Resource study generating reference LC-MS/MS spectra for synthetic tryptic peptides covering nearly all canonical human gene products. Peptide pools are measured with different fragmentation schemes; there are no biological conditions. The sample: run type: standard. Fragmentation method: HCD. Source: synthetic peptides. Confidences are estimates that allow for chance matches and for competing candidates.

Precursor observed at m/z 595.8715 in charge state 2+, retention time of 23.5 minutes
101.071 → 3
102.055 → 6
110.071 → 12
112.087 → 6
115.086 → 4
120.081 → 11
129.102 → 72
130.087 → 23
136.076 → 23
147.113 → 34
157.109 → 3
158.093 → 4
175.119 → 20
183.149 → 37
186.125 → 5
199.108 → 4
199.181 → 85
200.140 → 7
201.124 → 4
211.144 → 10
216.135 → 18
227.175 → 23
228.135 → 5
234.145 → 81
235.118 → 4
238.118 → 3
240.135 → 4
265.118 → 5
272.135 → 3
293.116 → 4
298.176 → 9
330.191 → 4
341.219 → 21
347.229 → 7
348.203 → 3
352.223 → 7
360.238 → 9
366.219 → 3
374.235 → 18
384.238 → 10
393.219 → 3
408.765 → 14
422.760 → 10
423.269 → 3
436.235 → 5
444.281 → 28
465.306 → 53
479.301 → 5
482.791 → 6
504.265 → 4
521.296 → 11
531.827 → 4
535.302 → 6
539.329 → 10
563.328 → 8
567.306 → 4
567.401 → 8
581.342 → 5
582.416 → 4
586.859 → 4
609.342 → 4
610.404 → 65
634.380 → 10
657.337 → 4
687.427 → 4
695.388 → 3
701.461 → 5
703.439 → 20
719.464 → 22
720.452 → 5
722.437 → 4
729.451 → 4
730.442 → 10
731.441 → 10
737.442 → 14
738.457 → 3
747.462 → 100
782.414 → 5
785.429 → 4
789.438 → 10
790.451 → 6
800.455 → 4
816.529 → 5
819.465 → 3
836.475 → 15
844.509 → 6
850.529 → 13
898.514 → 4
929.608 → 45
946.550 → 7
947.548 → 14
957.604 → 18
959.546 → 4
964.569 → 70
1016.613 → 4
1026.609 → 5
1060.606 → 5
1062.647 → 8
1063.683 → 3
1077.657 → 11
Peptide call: LINIRHPISK
Probability correct: 99%
Modified residues: none
Calculated monoisotopic mass: 1189.7295 Da
Error: -0.9 ppm
Intensity explained: 71%
Bonds covered: 9 of 9
Measured neutral mass: 1189.728 Da
Order not fixed by the main ion series: none
Marked peaks: 110.071 -> H immonium, 112.087 -> R-17 immonium, 129.102 -> y_1-18, 130.087 -> y_1-17, 147.113 -> y_1, 183.149 -> internal-PI-28, 199.181 -> a_2, 200.140 -> internal-IN-28, 201.124 -> internal-IS, 211.144 -> internal-PI, 216.135 -> y_2-18, 227.175 -> b_2, 228.135 -> internal-IN, 234.145 -> y_2, 235.118 -> internal-HP, 298.176 -> internal-PIS, 341.219 -> b_3, 347.229 -> y_3, 348.203 -> internal-HPI, 374.235 -> b_6^2, 384.238 -> internal-NIR, 422.760 -> b_7^2, 444.281 -> y_4, 479.301 -> b_8^2, 482.791 -> y_8^2, 521.296 -> internal-NIRH, 539.329 -> y_9^2, 563.328 -> y_5-18, 581.342 -> y_5, 610.404 -> b_5, 719.464 -> a_6, 729.451 -> b_6-18, 730.442 -> b_6-17, 737.442 -> y_6, 747.462 -> b_6, 844.509 -> b_7, 850.529 -> y_7, 929.608 -> a_8, 946.550 -> y_8-18, 947.548 -> y_8-17, 957.604 -> b_8, 964.569 -> y_8, 1077.657 -> y_9